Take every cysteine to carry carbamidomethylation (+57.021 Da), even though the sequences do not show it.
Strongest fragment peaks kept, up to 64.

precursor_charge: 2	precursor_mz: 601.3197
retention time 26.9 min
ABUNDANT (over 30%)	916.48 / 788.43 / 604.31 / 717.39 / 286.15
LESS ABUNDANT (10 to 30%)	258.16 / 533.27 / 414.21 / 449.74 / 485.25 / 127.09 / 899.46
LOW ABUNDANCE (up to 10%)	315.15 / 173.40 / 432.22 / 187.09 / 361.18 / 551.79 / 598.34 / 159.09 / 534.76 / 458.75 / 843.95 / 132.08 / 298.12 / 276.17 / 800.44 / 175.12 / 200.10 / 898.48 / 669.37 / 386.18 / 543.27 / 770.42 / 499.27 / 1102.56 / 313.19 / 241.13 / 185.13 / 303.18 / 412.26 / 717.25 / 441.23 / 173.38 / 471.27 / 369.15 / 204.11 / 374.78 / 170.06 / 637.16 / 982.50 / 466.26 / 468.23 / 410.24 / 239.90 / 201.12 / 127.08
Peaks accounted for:
175.12	y1 +R
361.18	y3 +GE
432.22	y4 +A
533.27	y5 +T
604.31	y6 +A
717.39	y7 +I
788.43	y8 +A
916.48	y9 +Q
458.75	y9++
1102.56	y10 +W
551.79	y10++
286.15	b2 +VW
414.21	b3 +Q
485.25	b4 +A
598.34	b5 +I
669.37	b6 +A
770.42	b7 +T
898.48	b9 +AG
899.46	y9-NH3
449.74	y9-H2O++
543.27	y10-NH3++
468.23	b4-NH3
258.16	a2
185.13	internal AI
200.10	internal QA
313.19	internal QAI
315.15	internal WQ
386.18	internal WQA
499.27	internal WQAI
159.09	immonium W
Best candidate: VWQAIATAGER
Confidence: near certain
Modifications: none
Theoretical neutral mass: 1200.6251 Da
Share of listed intensity explained: 87%
Bond coverage: 10 of 10
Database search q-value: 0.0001
From protein: Carbon monoxide dehydrogenase large chain (cutL4, A0A0D8FQ56)
Position in protein: 750-760
Organism: Ferrimicrobium acidiphilum
Precursor neutral mass: 1200.625 Da
Order taken from the database: none

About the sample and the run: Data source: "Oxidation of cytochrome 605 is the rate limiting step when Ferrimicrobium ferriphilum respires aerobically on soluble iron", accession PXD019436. The specimen is from Ferrimicrobium acidiphilum DSM 19497. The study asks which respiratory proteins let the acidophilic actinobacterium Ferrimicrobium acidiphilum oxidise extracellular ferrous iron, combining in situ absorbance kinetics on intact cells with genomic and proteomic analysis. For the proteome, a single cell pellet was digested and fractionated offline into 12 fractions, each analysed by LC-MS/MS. Experimental condition: run type: fraction series; strain: DSM 19497; material: cells; fraction: basic reverse phase fraction 11. Protease used: trypsin. Acquired on Orbitrap Fusion with HCD.